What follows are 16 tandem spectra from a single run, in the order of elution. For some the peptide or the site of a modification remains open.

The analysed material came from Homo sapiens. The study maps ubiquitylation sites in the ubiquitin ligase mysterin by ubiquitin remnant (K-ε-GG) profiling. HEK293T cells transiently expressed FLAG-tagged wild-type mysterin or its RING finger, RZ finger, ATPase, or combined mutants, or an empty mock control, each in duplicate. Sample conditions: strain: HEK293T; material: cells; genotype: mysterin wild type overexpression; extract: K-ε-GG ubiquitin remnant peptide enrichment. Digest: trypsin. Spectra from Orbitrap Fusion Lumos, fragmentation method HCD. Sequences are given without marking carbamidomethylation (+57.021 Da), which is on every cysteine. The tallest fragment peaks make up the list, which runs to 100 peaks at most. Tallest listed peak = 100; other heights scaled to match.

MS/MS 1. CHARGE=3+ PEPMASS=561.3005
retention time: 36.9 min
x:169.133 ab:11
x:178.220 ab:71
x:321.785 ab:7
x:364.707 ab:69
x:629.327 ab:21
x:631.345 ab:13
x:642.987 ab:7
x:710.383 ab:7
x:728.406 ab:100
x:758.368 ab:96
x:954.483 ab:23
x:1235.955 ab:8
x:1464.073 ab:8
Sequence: KGQDSIEPVPGQK[GG]GK
How sure: 0.85
Other candidates: other 0.15
Fragment matches:
* 364.707 = y6++
* 629.327 = b6
* 631.345 = y5
* 728.406 = y6
* 758.368 = b7
* 954.483 = b9

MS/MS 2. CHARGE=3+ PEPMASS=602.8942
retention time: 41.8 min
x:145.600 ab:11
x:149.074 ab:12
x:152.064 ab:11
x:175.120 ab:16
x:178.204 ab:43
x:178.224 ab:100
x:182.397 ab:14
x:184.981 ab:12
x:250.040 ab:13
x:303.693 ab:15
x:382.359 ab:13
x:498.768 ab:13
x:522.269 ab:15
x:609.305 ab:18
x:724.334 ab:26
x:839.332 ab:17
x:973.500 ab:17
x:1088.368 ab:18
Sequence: MCDNCCK[GG]DSAFER
How sure: 0.90
Fragment matches:
* 175.120 = y1
* 522.269 = y4
* 609.305 = y5
* 724.334 = y6

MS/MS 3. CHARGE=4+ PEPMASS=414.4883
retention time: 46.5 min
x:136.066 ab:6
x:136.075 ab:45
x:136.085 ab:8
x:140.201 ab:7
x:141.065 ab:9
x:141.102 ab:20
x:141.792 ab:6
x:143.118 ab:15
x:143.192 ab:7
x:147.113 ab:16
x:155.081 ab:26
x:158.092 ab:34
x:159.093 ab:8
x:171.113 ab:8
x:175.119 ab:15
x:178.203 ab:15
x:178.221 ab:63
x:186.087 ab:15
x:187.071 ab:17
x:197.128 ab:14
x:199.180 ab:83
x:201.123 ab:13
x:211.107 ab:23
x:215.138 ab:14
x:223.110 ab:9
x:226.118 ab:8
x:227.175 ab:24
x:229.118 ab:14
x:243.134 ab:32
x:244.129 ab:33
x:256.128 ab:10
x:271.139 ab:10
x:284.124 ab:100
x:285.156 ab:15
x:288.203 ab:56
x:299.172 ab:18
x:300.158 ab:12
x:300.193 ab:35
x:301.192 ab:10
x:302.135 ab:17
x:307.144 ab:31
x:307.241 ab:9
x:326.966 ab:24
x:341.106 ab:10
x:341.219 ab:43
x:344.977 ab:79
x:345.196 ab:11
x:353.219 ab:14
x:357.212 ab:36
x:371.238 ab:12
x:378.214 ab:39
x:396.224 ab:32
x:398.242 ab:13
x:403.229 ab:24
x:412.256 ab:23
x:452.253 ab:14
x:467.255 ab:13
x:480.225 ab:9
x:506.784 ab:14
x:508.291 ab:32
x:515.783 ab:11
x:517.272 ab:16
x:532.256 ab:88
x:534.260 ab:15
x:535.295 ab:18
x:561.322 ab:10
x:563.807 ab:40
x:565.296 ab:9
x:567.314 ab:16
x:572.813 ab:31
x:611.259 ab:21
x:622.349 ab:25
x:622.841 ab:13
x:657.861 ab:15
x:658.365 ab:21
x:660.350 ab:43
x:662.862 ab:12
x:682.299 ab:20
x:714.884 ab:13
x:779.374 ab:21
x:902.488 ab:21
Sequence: LINAVELK[GG]KPQCK
How sure: 0.95
Fragment matches:
* 147.113 = y1
* 199.180 = a2
* 227.175 = b2
* 285.156 = internal NAV
* 299.172 = internal INA
* 300.158 = internal AVE
* 307.144 = y2
* 341.219 = b3
* 398.242 = internal INAV
* 412.256 = b4
* 508.291 = y7++
* 532.256 = y4
* 563.807 = y8-H2O++
* 572.813 = y8++
* 622.349 = y9++
* 657.861 = y10++
* 658.365 = y10++ M+1
* 660.350 = y5
* 714.884 = y11++
* 902.488 = y6

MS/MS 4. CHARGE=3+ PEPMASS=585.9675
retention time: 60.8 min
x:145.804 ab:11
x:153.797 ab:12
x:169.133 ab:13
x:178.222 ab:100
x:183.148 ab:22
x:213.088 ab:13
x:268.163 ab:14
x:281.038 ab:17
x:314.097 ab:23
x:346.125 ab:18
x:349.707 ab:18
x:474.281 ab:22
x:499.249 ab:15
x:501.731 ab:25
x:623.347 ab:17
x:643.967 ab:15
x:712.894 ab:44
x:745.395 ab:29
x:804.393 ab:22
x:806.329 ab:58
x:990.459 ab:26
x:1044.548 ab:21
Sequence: DSEPLGIEEAQIGK[GG]R
How sure: 0.60
Other candidates: other 0.40
Fragment matches:
* 314.097 = b3-H2O
* 349.707 = y5-NH3++
* 474.281 = y3
* 712.894 = y12++
* 1044.548 = y8

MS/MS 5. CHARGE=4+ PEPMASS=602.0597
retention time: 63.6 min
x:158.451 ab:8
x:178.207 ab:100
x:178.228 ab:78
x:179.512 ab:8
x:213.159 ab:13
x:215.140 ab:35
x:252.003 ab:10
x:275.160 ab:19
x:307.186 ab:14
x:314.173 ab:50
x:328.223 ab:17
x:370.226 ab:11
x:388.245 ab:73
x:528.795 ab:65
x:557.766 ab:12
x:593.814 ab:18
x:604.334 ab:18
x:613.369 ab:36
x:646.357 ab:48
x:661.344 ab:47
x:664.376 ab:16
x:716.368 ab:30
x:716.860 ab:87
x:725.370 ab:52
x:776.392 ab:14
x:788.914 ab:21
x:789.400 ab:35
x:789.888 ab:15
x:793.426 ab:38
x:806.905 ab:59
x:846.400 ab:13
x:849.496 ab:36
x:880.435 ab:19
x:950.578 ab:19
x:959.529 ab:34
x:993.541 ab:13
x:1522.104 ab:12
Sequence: KFLQEFYQDDELGKK[GG]QFK
How sure: 0.70
Other candidates: KFLQEFYQDDELGKKQFK[GG] 0.15; KFLQEFYQDDELGK[GG]KQFK 0.05
The site of the modification is ambiguous.
Fragment matches, assuming the first:
* 646.357 = b5
* 661.344 = y10++
* 664.376 = y4
* 716.368 = y11-H2O++
* 716.860 = y11-NH3++
* 725.370 = y11++
* 776.392 = b6-NH3
* 793.426 = b6
* 806.905 = y12++
* 849.496 = y6
* 880.435 = y13++

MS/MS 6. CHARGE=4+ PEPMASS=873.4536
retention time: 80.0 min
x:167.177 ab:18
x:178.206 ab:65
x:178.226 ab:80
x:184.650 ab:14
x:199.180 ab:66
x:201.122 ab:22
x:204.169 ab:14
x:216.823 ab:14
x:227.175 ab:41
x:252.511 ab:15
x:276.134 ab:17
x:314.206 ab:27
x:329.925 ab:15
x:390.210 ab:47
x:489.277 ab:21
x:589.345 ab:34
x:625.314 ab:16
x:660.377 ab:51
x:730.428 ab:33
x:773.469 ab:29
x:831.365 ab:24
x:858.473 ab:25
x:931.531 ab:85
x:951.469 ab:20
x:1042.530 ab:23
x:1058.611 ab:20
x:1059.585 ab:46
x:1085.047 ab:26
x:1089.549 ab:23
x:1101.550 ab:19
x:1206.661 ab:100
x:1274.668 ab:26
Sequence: LLSLVDSAGQRDETGNNSVQTVFQGTLAATK[GG]R
How sure: 0.90
Fragment matches:
* 199.180 = a2
* 201.122 = internal LS
* 227.175 = b2
* 276.134 = internal FQ
* 314.206 = b3
* 589.345 = y4
* 660.377 = y5
* 773.469 = y6
* 931.531 = y8
* 1059.585 = y9
* 1206.661 = y10

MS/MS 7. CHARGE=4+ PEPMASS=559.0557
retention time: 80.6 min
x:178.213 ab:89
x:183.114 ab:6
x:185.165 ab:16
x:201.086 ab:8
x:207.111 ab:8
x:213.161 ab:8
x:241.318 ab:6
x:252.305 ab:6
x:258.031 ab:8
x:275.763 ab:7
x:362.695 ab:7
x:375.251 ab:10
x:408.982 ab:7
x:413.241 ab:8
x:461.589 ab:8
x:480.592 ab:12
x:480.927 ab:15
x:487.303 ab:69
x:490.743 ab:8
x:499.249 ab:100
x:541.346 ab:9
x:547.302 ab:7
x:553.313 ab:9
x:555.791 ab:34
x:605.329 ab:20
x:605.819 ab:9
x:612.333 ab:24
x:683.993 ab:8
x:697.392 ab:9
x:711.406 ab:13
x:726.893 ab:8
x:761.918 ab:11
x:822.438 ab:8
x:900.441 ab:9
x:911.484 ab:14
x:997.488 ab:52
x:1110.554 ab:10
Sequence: QIQELVEAIVLPMNHK[GG]EK
How sure: 0.95
Fragment matches:
* 185.165 = internal LV-CO
* 201.086 = internal EA
* 213.161 = internal LV
* 413.241 = internal LVEA
* 490.743 = y7-NH3++
* 499.249 = b4
* 555.791 = y8++
* 605.329 = y9++
* 612.333 = b5
* 697.392 = y11++
* 711.406 = b6
* 761.918 = y12++
* 822.438 = b7-H2O
* 900.441 = y6
* 911.484 = b8
* 997.488 = y7
* 1110.554 = y8

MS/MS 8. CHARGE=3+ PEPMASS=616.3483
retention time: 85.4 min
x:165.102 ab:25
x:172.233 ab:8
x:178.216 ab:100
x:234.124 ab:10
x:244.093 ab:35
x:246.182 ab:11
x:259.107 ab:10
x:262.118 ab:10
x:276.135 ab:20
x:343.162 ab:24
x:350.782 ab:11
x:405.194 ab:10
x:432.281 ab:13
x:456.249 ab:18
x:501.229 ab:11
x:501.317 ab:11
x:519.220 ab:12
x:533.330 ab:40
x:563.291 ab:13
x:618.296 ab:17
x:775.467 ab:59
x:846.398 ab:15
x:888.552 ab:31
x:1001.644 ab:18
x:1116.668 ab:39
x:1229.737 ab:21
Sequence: FQDQVLDLLK[GG]TSVVK
How sure: 0.99
Fragment matches:
* 244.093 = internal QD
* 246.182 = y2
* 259.107 = b2-NH3
* 276.135 = b2
* 343.162 = internal DQV
* 432.281 = y4
* 456.249 = internal DQVL
* 501.317 = y8++
* 519.220 = b4
* 533.330 = y5
* 618.296 = b5
* 775.467 = y6
* 846.398 = b7
* 888.552 = y7
* 1001.644 = y8
* 1116.668 = y9
* 1229.737 = y10

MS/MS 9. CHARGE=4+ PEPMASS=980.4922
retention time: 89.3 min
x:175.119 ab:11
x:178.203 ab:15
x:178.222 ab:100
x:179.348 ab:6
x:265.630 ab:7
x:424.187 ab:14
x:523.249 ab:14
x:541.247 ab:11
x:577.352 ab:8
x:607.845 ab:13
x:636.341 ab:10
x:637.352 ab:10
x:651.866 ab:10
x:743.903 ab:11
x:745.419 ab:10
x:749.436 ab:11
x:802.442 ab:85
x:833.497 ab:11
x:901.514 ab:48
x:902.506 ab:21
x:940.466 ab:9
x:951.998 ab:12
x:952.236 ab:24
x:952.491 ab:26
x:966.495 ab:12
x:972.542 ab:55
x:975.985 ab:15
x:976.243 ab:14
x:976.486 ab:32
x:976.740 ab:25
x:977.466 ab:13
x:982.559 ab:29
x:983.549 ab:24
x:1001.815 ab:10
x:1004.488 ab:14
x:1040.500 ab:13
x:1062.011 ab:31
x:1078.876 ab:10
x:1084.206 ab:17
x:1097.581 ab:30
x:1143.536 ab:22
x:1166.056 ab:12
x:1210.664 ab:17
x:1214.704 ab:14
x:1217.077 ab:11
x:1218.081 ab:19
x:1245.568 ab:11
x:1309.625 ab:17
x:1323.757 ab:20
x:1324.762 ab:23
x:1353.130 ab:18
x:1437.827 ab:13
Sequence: [Gln->pyro-Glu]-QMLQGKPLADTMRPDTLQDYFGQSK[GG]AVGQDTLLR
How sure: 0.90
Fragment matches:
* 175.119 = y1
* 541.247 = b5
* 607.845 = y10++
* 743.903 = y13++
* 745.419 = y6
* 802.442 = y7
* 901.514 = y8
* 940.466 = b17++
* 972.542 = y9
* 975.985 = p-H2O++++
* 976.243 = p-NH3++++
* 976.486 = p-NH3++++ M+1
* 976.740 = p-NH3++++ M+2
* 1004.488 = b18++
* 1062.011 = b19++
* 1084.206 = y28+++
* 1143.536 = b20++
* 1214.704 = y10
* 1217.077 = b21++
* 1309.625 = b23++
* 1353.130 = b24++

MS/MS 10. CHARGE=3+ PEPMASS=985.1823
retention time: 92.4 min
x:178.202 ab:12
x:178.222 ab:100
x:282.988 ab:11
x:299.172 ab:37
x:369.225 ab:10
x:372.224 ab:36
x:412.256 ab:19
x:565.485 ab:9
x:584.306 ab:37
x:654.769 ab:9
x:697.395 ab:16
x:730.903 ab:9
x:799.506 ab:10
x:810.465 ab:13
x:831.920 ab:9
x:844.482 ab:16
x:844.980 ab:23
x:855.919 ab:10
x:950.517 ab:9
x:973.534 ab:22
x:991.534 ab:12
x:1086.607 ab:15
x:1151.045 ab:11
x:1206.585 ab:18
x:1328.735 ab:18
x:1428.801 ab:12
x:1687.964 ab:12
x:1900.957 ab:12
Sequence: GLQLLQDGNDPDPYVK[GG]IYLLPDPQK
How sure: 0.90
Fragment matches:
* 299.172 = b3
* 372.224 = y3
* 412.256 = b4
* 584.306 = y5
* 697.395 = y6
* 810.465 = y7
* 844.482 = y13++
* 844.980 = y13++ M+1
* 950.517 = y15++
* 973.534 = y8
* 1086.607 = y9
* 1206.585 = y20-NH3++
* 1328.735 = y10
* 1687.964 = y13

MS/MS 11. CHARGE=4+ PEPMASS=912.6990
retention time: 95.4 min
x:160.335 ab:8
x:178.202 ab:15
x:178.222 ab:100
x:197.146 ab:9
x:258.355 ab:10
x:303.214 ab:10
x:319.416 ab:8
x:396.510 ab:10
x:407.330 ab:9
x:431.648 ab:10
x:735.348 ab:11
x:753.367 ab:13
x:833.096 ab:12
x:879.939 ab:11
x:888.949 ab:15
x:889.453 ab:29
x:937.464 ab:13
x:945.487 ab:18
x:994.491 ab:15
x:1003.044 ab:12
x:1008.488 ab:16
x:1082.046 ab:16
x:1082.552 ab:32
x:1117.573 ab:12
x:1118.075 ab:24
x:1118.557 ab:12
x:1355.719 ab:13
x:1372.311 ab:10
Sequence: SVAHEDIK[GG]YEQACILYNLGALHSMLGAMDKR
How sure: 0.60
Other candidates: other 0.40
Fragment matches:
* 303.214 = y2
* 879.939 = y16-H2O++
* 888.949 = y16++
* 889.453 = y16++ M+1
* 945.487 = y17++
* 994.491 = b8
* 1008.488 = y9
* 1082.046 = y19++
* 1082.552 = y19++ M+1
* 1117.573 = y20++
* 1118.075 = y20++ M+1

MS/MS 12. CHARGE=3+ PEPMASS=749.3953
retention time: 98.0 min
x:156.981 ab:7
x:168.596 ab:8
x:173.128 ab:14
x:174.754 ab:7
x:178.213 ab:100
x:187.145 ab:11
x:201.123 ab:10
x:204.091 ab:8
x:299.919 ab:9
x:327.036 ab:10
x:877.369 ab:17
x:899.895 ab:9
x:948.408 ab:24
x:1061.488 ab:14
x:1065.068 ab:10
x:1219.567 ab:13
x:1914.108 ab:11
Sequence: SLTTLGK[GG]VISALAEMDSGPNK
How sure: 0.90
Fragment matches:
* 173.128 = a2
* 201.123 = b2
* 877.369 = y8
* 948.408 = y9
* 1061.488 = y10
* 1219.567 = y12

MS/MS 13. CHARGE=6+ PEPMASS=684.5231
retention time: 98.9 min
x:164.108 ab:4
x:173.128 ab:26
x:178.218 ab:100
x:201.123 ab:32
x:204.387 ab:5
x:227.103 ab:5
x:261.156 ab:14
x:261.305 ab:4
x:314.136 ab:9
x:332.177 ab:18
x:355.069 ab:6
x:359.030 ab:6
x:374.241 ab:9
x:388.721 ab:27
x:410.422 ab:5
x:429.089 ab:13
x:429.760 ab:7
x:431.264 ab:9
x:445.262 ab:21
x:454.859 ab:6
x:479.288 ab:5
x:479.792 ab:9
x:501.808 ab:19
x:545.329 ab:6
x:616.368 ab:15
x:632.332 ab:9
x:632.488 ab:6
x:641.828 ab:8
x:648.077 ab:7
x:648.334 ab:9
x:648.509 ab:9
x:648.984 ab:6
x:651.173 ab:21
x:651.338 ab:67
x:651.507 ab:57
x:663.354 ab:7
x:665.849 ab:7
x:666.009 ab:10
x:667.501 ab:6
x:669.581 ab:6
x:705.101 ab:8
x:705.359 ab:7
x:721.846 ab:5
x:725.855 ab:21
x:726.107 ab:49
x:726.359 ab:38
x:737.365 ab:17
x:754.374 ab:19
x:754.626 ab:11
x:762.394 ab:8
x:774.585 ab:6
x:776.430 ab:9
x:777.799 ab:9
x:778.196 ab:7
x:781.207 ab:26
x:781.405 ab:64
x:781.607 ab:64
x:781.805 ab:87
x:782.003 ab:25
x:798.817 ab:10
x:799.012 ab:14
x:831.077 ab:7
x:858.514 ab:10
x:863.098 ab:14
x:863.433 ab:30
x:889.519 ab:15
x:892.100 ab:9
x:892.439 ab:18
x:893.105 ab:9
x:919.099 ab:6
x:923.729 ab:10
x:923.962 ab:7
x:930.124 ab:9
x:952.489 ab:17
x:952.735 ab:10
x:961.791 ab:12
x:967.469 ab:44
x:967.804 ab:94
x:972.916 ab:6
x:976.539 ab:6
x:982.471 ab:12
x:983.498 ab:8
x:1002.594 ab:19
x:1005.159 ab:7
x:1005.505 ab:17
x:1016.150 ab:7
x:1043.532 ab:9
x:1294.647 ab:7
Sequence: ISPDTVLHLILPESPGSHEESREYSLEEVK[GG]ELLNK
How sure: 0.80
Other candidates: ISPDTVLHLILPESPGSHEESREYSLEEVKELLNK[GG] 0.05
The site of the modification is ambiguous.
Fragment matches, assuming the first:
* 173.128 = a2
* 201.123 = b2
* 261.156 = y2
* 374.241 = y3
* 429.760 = y6++
* 479.288 = y7++
* 545.329 = b10++
* 616.368 = y5
* 651.173 = y33^6
* 651.338 = y33^6 M+1
* 651.507 = y33^6 M+2
* 781.405 = y12-NH3++
* 858.514 = y6
* 863.098 = y21+++
* 863.433 = y21+++ M+1
* 892.100 = y22+++
* 892.439 = y22+++ M+1
* 967.469 = y24+++
* 967.804 = y24+++ M+1
* 976.539 = b9
* 1005.159 = y25+++

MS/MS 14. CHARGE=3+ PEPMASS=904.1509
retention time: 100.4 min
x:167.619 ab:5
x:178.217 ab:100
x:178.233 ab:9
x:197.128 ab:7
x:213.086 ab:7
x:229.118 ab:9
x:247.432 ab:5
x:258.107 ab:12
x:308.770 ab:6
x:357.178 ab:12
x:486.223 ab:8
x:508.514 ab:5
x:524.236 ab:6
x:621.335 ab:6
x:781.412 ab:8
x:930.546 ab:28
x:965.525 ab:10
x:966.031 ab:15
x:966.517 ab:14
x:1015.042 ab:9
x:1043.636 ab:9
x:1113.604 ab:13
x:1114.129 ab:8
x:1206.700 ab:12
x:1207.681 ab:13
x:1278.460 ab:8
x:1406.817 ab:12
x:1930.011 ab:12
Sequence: DLQEPVVPDPDVSIYLPVLK[GG]TMK
How sure: 0.90
Fragment matches:
* 229.118 = b2
* 357.178 = b3
* 486.223 = b4
* 524.236 = internal PDPDV
* 621.335 = y4
* 781.412 = b7
* 930.546 = y7
* 965.525 = y16++
* 966.031 = y16++ M+1
* 1015.042 = y17++
* 1043.636 = y8
* 1206.700 = y9
* 1406.817 = y11
* 1930.011 = y16

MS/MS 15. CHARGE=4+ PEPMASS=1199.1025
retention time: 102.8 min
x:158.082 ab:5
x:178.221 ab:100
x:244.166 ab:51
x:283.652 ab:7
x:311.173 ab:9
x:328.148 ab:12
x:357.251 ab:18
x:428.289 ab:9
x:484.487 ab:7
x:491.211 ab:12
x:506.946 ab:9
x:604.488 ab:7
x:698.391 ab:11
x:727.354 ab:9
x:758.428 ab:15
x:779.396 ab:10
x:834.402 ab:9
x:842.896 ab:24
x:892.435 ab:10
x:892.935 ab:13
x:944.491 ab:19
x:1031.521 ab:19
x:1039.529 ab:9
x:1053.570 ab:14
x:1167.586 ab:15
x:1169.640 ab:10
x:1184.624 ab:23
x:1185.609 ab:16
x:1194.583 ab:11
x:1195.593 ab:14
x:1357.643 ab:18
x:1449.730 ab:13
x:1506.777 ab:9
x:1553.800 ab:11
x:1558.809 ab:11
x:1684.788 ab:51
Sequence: ISQIQQLNQMPLYPTEK[GG]IIWDENIVPTEYYSGEGCLALPK
How sure: 0.90
Fragment matches:
* 244.166 = y2
* 311.173 = b3-H2O
* 357.251 = y3
* 428.289 = y4
* 698.391 = b6
* 758.428 = y7
* 842.896 = y15++
* 892.435 = y16++
* 892.935 = y16++ M+1
* 944.491 = y9
* 1031.521 = y10
* 1053.570 = b9
* 1167.586 = b10-NH3
* 1184.624 = b10
* 1194.583 = y11
* 1195.593 = y11 M+1
* 1357.643 = y12
* 1684.788 = y15

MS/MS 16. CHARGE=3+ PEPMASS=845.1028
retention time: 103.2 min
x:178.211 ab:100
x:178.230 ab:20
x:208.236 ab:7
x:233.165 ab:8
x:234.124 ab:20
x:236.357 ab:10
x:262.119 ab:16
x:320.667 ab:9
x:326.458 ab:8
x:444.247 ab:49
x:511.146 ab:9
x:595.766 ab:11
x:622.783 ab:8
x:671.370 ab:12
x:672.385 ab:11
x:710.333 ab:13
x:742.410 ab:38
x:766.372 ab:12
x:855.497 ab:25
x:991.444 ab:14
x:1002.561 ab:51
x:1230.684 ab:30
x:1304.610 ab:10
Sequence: NFSGK[GG]DDIQALDIFLANLPEAK
How sure: 0.90
Fragment matches:
* 234.124 = a2
* 262.119 = b2
* 444.247 = y4
* 595.766 = b10++
* 671.370 = y6
* 672.385 = y12++
* 742.410 = y7
* 766.372 = b13++
* 855.497 = y8
* 991.444 = b8
* 1002.561 = y9
* 1230.684 = y11